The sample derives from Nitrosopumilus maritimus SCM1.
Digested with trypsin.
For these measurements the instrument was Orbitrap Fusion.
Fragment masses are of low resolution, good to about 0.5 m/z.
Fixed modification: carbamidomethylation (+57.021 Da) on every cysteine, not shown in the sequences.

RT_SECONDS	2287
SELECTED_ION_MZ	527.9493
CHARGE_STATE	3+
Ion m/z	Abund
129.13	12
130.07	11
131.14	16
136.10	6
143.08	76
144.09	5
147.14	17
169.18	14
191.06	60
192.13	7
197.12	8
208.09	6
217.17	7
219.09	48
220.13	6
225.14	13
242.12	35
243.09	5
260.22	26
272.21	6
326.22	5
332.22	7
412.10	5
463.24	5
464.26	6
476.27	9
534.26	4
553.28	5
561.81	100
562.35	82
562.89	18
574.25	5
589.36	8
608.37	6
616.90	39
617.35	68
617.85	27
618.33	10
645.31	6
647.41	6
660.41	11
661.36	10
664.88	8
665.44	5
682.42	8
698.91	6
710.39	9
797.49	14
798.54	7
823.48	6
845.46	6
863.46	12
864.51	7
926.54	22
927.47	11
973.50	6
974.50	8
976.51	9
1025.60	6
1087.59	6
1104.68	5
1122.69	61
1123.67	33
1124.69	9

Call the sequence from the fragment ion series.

Precursor at m/z 527.9493 and 3+, hence neutral mass 1580.826 Da.

Starting from water plus a proton (19.018), the y series reads from the C-terminus:
y1 147.14: +128.12 = K/Q
y2 260.22: +113.08 = L/I
y4 476.27: +216.05 = a mass that would fit D + T, or E + S
y5 589.36: +113.09 = L/I
y6 660.41: +71.05 = A
y7 797.49: +137.08 = H
y8 926.54: +129.05 = E
y9 1025.60: +99.06 = V
y10 1122.69: +97.09 = P
What remains between the final y ion and the whole peptide (MH+)? 459.14 = a gap of unknown composition

b series (read from the N-terminus; start 1.007, a proton):
b2 219.09: +218.08 = a mass that would fit A + F, or A + M(+15.99), or M + S
b3 332.22: +113.13 = L/I

The complement of y 1122.69 lies 127.93 from b 332.22: K/Q

That gives <218.08>L(K/Q)PVEHAL<216.05>L(K/Q); these steps do not settle the rest. L is written for L/I.

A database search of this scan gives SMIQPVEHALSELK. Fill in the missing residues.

218.08: SM, 218.073 by calculation
216.05: SE, 216.075 by calculation
The peptide's calculated mass is 1580.823 Da.

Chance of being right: 99%
Peak labels:
129.13,y1-H2O
147.14,y1
191.06,a2
219.09,b2
242.12,y2-H2O
260.22,y2
332.22,b3
476.27,y4
561.81,y10++
589.36,y5
616.90,y11-H2O++
660.41,y6
682.42,y12++
797.49,y7
798.54,y7 isotope
926.54,y8
927.47,y8 isotope
976.51,b9-NH3
1025.60,y9
1122.69,y10
1123.67,y10 isotope